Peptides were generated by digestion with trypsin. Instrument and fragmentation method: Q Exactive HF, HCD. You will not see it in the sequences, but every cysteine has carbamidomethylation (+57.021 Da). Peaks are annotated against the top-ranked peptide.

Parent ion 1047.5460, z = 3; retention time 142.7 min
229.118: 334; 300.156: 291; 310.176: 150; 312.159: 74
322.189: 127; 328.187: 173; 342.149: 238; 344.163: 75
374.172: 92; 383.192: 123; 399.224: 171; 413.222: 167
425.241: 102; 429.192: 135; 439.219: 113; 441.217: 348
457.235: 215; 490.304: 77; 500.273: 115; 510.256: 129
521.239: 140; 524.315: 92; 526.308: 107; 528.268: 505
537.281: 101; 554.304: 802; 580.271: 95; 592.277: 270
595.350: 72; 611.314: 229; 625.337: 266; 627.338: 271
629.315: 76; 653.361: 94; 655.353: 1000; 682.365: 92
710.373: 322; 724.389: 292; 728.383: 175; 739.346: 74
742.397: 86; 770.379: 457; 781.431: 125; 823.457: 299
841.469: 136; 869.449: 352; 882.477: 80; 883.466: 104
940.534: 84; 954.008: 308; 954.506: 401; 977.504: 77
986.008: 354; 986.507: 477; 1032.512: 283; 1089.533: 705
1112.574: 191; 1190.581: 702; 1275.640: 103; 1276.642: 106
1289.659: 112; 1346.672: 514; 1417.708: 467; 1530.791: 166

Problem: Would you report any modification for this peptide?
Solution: Yes, the peptide has oxidation on M14.

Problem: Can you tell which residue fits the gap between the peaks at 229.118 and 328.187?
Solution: Peak-to-peak difference 99.069; matches valine (V), residue mass 99.068.

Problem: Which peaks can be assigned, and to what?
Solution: 655.353 [y6] | 554.304 [y5] | 1089.533 [y10] | 1190.581 [y11] | 1346.672 [y13] | 528.268 [b5] | 986.507 [y19^2+i] | 1417.708 [y14] | 770.379 [y7] | 954.506 [y19-CH4SO^2+i] | 986.008 [y19^2] | 869.449 [y8] | 441.217 [internal-PPM(ox)V] | 229.118 [b2] | 710.373 [b7-H2O] | 954.008 [y19-CH4SO^2] | 823.457 [b8-H2O] | 300.156 [internal-VEA] | 1032.512 [y9] | 627.338 [b6] | 625.337 [internal-PPM(ox)VIA] | 342.149 [internal-PPM(ox)] | 728.383 [b7] | 328.187 [b3] | 399.224 [internal-VVEA] | 1530.791 [y15] | 310.176 [b3-H2O] | 841.469 [b8] | 510.256 [b5-H2O] | 500.273 [a5] | 439.219 [b4-H2O] | 1289.659 [y12] | 537.281 [y5-NH3] | 940.534 [b9] | 344.163 [internal-PM(ox)V]

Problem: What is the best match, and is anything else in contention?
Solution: EVVEAVTIVETPPM(ox)VIAGVTGYVDTPQGPR (very high)

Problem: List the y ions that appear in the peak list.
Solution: y5, y6, y7, y8, y9, y10, y11, y12, y13, y14, y15 and y19.

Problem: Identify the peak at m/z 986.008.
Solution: The m/z 986.008 peak is y19^2, meaning the last 19 residues (PPMVIAGVTGYVDTPQGPR), charge 2+.